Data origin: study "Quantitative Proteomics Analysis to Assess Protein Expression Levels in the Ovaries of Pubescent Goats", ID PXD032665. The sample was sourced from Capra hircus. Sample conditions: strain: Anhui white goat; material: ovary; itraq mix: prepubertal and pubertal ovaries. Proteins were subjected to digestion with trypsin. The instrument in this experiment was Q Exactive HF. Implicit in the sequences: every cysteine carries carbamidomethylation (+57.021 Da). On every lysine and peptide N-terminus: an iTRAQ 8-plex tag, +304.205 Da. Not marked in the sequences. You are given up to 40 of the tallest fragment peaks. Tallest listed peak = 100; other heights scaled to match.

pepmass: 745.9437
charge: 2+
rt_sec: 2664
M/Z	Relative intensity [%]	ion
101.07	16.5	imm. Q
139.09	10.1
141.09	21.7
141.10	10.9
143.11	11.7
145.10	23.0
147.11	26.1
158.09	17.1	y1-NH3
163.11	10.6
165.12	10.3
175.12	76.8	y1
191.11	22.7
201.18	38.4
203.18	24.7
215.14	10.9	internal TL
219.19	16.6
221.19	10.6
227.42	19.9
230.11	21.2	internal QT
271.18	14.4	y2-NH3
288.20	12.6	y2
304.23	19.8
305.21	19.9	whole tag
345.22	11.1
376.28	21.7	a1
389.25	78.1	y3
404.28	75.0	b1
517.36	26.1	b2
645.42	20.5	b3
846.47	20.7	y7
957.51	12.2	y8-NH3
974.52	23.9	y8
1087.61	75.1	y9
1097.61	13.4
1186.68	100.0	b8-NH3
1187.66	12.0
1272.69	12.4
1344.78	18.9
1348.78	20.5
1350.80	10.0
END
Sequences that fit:
* VLQTQLDTLR [very strong, 99%]
PTMs: only the fixed ones
Mass error: -2.8 ppm
Matched intensity: 63%
Order taken from the database: T4-D7